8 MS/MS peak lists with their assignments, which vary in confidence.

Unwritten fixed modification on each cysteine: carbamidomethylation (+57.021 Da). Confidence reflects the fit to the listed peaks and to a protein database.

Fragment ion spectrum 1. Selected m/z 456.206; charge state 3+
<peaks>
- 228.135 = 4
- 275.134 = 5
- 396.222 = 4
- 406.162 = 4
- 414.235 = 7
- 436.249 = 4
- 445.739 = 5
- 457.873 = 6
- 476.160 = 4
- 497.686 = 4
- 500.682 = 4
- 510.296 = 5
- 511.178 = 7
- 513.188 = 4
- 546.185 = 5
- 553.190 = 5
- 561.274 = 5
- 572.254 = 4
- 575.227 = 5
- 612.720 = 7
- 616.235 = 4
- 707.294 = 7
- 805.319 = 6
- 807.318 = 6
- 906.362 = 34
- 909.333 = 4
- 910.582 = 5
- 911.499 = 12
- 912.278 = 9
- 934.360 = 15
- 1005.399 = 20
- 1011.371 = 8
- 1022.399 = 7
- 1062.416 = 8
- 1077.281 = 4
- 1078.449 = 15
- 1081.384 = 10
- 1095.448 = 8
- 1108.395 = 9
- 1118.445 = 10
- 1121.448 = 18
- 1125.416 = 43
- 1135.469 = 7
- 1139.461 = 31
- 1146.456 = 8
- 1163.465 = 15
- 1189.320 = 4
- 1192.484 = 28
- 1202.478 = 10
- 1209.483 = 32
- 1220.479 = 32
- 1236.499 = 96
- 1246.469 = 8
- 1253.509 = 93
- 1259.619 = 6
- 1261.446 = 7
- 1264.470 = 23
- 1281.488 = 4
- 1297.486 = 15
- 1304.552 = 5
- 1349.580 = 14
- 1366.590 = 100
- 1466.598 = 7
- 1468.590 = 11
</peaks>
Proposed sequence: INVYYNEATGGK and a potassium ion in place of a proton (+37.956 Da), position not fixed by the fragments, fair
Assigned peaks: 1139.461: y10, 1253.509: y11, 228.135: b2, 934.360: b7, 1005.399: b8, 1163.465: b10, 1220.479: b11, 1022.399: y9-H2O, 1121.448: y10-H2O, 1202.478: b11-H2O, 906.362: a7, 1135.469: a10, 1192.484: a11, 1366.590: precursor

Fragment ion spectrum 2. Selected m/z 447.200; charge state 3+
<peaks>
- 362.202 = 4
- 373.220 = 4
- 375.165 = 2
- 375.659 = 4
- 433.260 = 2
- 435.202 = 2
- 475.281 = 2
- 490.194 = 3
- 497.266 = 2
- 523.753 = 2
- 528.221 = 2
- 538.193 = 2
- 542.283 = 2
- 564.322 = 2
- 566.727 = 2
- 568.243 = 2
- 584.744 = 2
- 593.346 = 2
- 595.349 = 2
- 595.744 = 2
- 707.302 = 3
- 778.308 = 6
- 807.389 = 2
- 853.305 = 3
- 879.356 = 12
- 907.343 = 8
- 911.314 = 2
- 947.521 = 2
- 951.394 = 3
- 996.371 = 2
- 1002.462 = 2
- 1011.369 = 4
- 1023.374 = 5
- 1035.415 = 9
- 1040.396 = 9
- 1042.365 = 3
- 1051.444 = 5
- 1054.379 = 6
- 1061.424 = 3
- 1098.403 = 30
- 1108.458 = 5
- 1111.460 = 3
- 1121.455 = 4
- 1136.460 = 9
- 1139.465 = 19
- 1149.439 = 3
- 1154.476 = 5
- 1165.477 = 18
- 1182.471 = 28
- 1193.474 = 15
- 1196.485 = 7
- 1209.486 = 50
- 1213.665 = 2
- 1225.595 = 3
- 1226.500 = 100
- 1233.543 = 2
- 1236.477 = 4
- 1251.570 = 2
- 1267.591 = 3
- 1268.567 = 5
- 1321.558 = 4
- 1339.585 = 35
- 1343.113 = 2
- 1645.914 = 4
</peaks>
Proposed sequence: ISVYYNEATGGK + a calcium ion in place of two protons (+37.947 Da) (site open), good
Assigned peaks: 362.202: y4, 1040.396: y9, 1139.465: y10, 1226.500: y11, 907.343: b7, 1136.460: b10, 1193.474: b11, 1023.374: y9-NH3, 1121.455: y10-H2O, 1061.424: b9-H2O, 879.356: a7, 1108.458: a10, 1165.477: a11, 1339.585: precursor

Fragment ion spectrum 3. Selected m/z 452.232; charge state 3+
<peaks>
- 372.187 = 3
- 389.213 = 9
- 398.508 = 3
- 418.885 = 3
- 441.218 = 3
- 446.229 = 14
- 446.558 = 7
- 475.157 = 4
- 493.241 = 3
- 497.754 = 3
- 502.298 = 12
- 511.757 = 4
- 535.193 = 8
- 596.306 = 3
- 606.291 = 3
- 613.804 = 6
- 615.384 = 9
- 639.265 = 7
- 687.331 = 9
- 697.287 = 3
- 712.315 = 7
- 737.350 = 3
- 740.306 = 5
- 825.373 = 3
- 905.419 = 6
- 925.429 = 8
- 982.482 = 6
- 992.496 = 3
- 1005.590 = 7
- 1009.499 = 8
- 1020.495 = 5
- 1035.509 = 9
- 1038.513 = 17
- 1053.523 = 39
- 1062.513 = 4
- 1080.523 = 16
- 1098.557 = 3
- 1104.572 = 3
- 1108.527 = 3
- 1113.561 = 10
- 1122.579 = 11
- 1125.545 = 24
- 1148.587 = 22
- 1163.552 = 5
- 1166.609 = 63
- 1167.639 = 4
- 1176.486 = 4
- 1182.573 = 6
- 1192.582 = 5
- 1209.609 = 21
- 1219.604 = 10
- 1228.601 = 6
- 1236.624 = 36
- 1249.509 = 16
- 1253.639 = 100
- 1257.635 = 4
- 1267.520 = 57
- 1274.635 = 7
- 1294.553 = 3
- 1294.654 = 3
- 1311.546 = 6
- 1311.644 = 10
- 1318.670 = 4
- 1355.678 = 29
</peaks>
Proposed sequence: TSIAIDTIINQK plus a calcium ion in place of two protons (+37.947 Da), site not determined, good
Assigned peaks: 389.213: y3, 502.298: y4, 615.384: y5, 982.482: y8, 1053.523: y9, 1166.609: y10, 1253.639: y11, 639.265: b6, 740.306: b7, 1080.523: b10, 372.187: y3-NH3, 1035.509: y9-H2O, 1148.587: y10-H2O, 1236.624: y11-NH3, 1062.513: b10-H2O, 712.315: a7, 446.229: precursor-H2O+++, 446.558: precursor-NH3+++

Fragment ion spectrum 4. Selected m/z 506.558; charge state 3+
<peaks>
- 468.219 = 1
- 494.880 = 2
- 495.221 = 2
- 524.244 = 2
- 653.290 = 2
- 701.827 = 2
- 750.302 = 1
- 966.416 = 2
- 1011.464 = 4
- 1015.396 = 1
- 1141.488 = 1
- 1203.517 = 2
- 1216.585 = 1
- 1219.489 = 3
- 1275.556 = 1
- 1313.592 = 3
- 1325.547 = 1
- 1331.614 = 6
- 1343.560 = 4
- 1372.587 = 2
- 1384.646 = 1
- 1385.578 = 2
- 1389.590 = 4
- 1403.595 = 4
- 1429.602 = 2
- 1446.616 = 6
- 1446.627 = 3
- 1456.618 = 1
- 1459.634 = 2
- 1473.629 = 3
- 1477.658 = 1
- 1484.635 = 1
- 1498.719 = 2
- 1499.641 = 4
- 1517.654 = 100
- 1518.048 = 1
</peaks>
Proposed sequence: AGGIETIANEFSDR plus a calcium ion in place of two protons (+37.947 Da), site not determined, good
Assigned peaks: 524.244: y4, 653.290: y5, 1219.489: y10, 1389.590: y12, 1446.616: y13, 1141.488: b11, 1343.560: b13, 750.302: y6-NH3, 1372.587: y12-NH3, 1429.602: y13-NH3, 1325.547: b13-H2O, 1517.654: precursor

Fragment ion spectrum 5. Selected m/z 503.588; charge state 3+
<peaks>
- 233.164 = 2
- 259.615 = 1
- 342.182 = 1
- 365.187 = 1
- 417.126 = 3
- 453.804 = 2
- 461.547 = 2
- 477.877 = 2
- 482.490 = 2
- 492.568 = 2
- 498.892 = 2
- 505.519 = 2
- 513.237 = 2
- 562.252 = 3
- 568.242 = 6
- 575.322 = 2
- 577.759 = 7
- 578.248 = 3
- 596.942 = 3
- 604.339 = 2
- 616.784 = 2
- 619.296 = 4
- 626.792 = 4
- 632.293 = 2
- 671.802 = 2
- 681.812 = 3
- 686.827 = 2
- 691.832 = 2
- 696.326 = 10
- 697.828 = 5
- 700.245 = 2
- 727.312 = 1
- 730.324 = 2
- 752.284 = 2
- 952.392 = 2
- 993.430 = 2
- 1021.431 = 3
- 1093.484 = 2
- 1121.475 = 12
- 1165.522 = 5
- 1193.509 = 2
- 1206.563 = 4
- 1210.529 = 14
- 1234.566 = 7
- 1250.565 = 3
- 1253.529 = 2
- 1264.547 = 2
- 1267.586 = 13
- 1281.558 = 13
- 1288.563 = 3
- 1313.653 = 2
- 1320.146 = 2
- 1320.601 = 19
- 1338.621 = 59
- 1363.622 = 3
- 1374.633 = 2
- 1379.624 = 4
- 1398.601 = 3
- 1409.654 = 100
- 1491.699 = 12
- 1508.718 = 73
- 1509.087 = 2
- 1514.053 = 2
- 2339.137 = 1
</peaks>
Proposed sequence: VAAIEALNDGELQK with a potassium ion in place of a proton (+37.956 Da); the site is not settled, fair
Assigned peaks: 727.312: y6, 513.237: y9++, 577.759: y10++, 1267.586: y11, 1338.621: y12, 1409.654: y13, 1121.475: b11, 1234.566: b12, 1250.565: y11-NH3, 1320.601: y12-H2O, 696.326: y13-H2O++, 1093.484: a11, 1206.563: a12, 1508.718: precursor

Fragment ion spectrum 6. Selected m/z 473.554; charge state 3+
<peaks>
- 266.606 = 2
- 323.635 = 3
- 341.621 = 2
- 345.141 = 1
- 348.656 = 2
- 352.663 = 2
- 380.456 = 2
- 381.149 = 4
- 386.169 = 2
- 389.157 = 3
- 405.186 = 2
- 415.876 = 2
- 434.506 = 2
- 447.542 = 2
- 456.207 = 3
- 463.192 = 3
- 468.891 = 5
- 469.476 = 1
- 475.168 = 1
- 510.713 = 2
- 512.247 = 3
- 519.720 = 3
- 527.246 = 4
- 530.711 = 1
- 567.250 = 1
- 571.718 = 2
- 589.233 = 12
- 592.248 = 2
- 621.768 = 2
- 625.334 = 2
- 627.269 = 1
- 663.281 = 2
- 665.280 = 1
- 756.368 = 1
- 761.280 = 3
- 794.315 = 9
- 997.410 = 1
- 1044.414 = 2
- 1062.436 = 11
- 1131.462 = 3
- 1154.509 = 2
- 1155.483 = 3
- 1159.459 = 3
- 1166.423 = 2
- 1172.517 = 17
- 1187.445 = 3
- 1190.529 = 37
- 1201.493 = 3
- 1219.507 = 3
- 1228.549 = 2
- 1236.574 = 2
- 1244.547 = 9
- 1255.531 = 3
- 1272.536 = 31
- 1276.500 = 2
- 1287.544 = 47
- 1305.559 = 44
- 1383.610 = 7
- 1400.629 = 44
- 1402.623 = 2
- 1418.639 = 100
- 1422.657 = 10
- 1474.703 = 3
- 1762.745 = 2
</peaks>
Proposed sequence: LDHKFDLMYAK, carrying a calcium ion in place of two protons (+37.947 Da) at an undetermined site, good
Assigned peaks: 512.247: y4, 625.334: y5, 463.192: y7++, 527.246: y8++, 1190.529: y9, 1305.559: y10, 794.315: b6, 519.720: b8++, 1201.493: b9, 1272.536: b10, 761.280: y6-NH3, 381.149: y6-NH3++, 1172.517: y9-H2O, 1287.544: y10-H2O, 510.713: b8-H2O++, 592.248: b9-H2O++, 1244.547: a10, 1418.639: precursor

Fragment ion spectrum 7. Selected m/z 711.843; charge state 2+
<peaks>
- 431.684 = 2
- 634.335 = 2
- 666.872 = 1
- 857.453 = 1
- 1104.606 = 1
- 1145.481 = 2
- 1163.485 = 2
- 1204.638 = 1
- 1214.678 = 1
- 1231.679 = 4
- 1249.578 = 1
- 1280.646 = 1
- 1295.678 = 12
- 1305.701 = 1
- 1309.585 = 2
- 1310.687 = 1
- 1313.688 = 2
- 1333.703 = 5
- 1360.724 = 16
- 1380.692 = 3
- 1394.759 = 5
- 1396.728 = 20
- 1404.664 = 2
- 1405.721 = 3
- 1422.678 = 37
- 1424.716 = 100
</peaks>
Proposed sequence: HGTHEYHAETIK, tentative
Assigned peaks: 431.684: b7++, 1163.485: b10, 1145.481: b10-H2O, 1422.678: precursor

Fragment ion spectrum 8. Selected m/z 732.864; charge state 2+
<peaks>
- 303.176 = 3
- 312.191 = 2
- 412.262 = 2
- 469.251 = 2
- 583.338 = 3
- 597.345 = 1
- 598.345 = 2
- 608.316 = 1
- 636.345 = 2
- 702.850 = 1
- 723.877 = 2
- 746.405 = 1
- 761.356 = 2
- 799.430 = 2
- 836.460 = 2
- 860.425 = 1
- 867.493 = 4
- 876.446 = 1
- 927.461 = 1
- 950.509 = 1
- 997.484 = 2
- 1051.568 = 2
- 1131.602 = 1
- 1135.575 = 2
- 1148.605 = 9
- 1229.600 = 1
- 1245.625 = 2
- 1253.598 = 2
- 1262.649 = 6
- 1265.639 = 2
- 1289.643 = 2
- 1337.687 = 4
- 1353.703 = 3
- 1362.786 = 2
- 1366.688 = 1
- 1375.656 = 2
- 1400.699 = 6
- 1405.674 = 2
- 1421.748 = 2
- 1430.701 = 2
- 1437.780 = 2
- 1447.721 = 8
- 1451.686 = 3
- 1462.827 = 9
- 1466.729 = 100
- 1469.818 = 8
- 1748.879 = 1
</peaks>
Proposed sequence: AMNPTNTVFDAKR, good
Mods: none
Share of listed intensity explained: 10%
Bonds covered: 5 of 12
Termini: one end was not made by the enzyme
Residues the ladder does not order: A1-M2, P4-T5, T7-V8, F9-R13
Assigned peaks: 636.345: y5, 836.460: y7, 950.509: y8, 1148.605: y10, 1262.649: y11, 1245.625: y11-NH3

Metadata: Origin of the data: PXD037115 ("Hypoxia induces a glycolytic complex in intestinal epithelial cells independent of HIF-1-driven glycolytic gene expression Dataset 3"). The origin of the sample is Homo sapiens. The study asks how hypoxia promotes glycolysis beyond HIF-1-driven transcription of glycolytic enzymes. Rate-limiting glycolytic enzymes were immunoprecipitated from Caco-2 intestinal epithelial cells kept in normoxia or hypoxia (1% O2), and their interactomes were analysed by mass spectrometry. Enzyme used for proteolysis: trypsin. Instrument of acquisition: Q Exactive. These are deconvoluted peaks, so an ion of higher charge, the precursor included, can appear at its 1+ m/z.